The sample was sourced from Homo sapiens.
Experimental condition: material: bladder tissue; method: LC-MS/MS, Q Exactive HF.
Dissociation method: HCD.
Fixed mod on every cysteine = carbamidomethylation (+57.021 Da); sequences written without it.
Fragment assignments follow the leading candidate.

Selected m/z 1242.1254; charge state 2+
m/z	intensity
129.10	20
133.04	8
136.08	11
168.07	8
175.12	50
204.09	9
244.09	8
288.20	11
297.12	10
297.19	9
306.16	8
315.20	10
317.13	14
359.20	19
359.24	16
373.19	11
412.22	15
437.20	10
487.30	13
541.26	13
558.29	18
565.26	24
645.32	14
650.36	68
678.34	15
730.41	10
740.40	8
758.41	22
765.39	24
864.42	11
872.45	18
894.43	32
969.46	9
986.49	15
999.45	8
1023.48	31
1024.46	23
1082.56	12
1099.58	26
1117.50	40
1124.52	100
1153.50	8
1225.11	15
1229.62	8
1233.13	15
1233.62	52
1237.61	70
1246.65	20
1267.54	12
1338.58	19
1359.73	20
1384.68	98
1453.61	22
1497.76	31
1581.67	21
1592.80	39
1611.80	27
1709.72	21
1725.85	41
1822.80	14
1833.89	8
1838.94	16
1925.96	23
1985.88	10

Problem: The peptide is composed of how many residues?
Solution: Its length is 21 residues.

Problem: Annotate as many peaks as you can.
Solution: 175.12: y1 +R, 288.20: y2 +L, 359.24: y3 +A, 487.30: y4 +Q, 650.36: y5 +Y, 765.39: y6 +D, 894.43: y7 +E, 1023.48: y8 +E, 1124.52: y9 +T, 1237.61: y10 +I, 1384.68: y11 +F, 1497.76: y12 +L, 1611.80: y13 +N, 1725.85: y14 +N, 1838.94: y15 +L, 1925.96: y16 +S, 315.20: b3 +KSV, 558.29: b5 +NE, 645.32: b6 +S, 758.41: b7 +L, 872.45: b8 +N, 986.49: b9 +N, 1099.58: b10 +L, 1246.65: b11 +F, 1359.73: b12 +I, 1833.89: b16, 297.19: b3-H2O, 412.22: b4-NH3, 541.26: b5-NH3, 740.40: b7-H2O, 969.46: b9-NH3, 1082.56: b10-NH3, 1229.62: b11-NH3, 730.41: a7, 1233.13: precursor-H2O^2, 1233.62: precursor-NH3^2, 244.09: NE internal, 136.08: immonium Y

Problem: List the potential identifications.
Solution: KSVNESLNNLFITEEDYQALR
Assignment confidence: 99%
Competing matches: -

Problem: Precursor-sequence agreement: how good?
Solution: +0.9 ppm, based on a calculated m/z of 1242.1243.

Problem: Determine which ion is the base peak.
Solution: The ion y9 accounts for m/z 1124.52: the last 9 residues (TEEDYQALR), charge 1+.

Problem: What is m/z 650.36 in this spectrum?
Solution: m/z 650.36 is due to y5, that is, the last 5 residues (YQALR), charge 1+.